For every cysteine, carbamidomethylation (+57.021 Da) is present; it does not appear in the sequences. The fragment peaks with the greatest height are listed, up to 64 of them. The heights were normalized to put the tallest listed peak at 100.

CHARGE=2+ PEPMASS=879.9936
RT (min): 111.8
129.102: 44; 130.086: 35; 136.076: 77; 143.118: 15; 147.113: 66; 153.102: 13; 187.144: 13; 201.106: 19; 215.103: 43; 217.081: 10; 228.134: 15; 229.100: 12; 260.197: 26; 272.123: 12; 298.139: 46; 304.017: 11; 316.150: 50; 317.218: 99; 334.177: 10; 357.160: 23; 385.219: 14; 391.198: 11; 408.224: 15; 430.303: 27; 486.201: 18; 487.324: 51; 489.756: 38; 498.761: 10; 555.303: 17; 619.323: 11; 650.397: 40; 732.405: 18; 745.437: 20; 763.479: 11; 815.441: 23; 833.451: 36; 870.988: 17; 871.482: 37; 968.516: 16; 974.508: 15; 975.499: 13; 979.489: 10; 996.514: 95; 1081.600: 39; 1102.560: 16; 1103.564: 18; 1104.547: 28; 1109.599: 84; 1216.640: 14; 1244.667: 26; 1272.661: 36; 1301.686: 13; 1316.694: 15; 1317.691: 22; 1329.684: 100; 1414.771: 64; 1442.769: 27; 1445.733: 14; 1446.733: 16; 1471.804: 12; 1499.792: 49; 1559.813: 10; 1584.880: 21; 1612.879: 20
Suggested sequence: RVEYALTYIYGIGLK - 0.99
Chemical formula: C84H131N19O22 | Theoretical neutral mass: 1757.9716 Da | Source protein: Small ribosomal subunit protein uS13 (rpsM, A0AAI8MLR9) | Residues: 14-28 | Stretches of unproven order: R1-E3, Y4-A5
Peak identities: 1329.684 [b11], 317.218 [y3], 996.514 [b8], 1109.599 [b9], 136.076 [Y immonium], 147.113 [y1], 1414.771 [a12], 487.324 [y5], 1499.792 [b13], 129.102 [y1-H2O], 1081.600 [a9], 489.756 [b8-H2O^2], 871.482 [precursor-NH3^2], 833.451 [b7], 1272.661 [b10], 130.086 [y1-NH3], 1442.769 [b12], 430.303 [y4], 260.197 [y2], 1244.667 [a10], 815.441 [b7-H2O], 1584.880 [y14-H2O], 1612.879 [b14], 732.405 [b6], 870.988 [precursor-H2O^2], 555.303 [b9^2], 968.516 [a8], 408.224 [b7-H2O^2], 228.134 [GIG internal], 385.219 [b3], 1301.686 [a11], 1471.804 [a13], 619.323 [b5], 391.198 [YGIG internal], 334.177 [IYG internal], 498.761 [b8^2], 979.489 [b8-NH3]
Likely co-fragmented peptide: VDTLPMQEYLETLQNDKQQSVR (3+, m/z 879.11): 215.103 [b2], 316.150 [b3], 745.437 [y6], 974.508 [y8], 1102.560 [y9], 1316.694 [y11], 1445.733 [y12]

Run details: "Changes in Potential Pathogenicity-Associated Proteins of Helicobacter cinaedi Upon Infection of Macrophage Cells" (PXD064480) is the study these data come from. The sample derives from Helicobacter cinaedi CCUG 18818 = ATCC BAA-847. Proteins were proteolysed with trypsin. Note that the instrument was Q Exactive HF.